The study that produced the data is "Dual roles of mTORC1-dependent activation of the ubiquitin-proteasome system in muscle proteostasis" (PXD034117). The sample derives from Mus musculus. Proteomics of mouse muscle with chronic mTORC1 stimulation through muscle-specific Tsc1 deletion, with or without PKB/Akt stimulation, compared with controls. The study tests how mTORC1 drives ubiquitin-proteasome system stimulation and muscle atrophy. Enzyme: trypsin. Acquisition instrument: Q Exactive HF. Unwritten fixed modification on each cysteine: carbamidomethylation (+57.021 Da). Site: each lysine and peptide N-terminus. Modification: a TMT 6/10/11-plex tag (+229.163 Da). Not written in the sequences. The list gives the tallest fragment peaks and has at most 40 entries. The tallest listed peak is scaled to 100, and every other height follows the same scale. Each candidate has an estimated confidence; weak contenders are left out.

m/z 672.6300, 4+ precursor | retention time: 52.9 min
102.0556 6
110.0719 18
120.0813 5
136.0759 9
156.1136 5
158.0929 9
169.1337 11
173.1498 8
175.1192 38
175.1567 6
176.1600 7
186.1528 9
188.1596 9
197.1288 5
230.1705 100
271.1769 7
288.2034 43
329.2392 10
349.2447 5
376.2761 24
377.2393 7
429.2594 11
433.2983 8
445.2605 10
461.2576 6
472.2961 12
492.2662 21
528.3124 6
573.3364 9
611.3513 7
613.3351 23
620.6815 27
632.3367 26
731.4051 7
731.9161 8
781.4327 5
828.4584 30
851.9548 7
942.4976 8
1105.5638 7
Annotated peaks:
mz,ion
102.06,Imm-E
120.08,Imm-F
136.08,Imm-Y
158.09,y1-NH3
169.13,internal PV-CO
175.12,y1
197.13,internal PV
230.17,cleaved tag
271.18,y2-NH3
288.20,y2
349.24,a1
377.24,b1
492.27,b2
528.31,b7+++
613.34,b6++
620.68,b9+++
632.34,y6
731.41,y7
731.92,y11++
828.46,y8
942.50,y9
1105.56,y10
Putative IDs:
1. FDKFNDKYNPVGASELR, 99%
Modified residues: only the fixed ones | Share of listed intensity explained: 71% | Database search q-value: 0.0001 | Protein: AMP deaminase 1 (Ampd1, Q3V1D3) | Protein positions: 370-386 | Organism: Mus musculus | Observed mass: 2686.491 Da | Residues whose order the peaks leave open: K3-D6, G12-E15